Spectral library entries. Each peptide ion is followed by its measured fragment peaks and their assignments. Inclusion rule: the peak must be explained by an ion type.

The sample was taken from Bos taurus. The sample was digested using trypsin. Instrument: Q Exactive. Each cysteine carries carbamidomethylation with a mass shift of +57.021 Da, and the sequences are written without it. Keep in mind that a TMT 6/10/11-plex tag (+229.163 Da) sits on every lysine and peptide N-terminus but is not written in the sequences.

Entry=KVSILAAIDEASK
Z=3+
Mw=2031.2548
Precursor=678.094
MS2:
	230.171; 88 (whole tag)
	343.753; 10 (b2^2+)
	376.276; 45 (y1)
	387.269; 58 (b3^2+)
	443.811; 58 (b4^2+)
	463.309; 39 (y2)
	500.353; 83 (b5^2+)
	534.347; 36 (y3)
	535.872; 100 (b6^2+)
	571.391; 75 (b7^2+)
	627.935; 9 (b8^2+)
	663.389; 29 (y4)
	685.446; 27 (b9^2+)
	749.968; 8 (b10^2+)
	778.416; 58 (y5)
	886.616; 9 (b4)
	891.500; 20 (y6)
	962.538; 17 (y7)
	1033.573; 15 (y8)
	1070.735; 9 (b6)
	1141.774; 9 (b7)
Confidence: very strong, 99%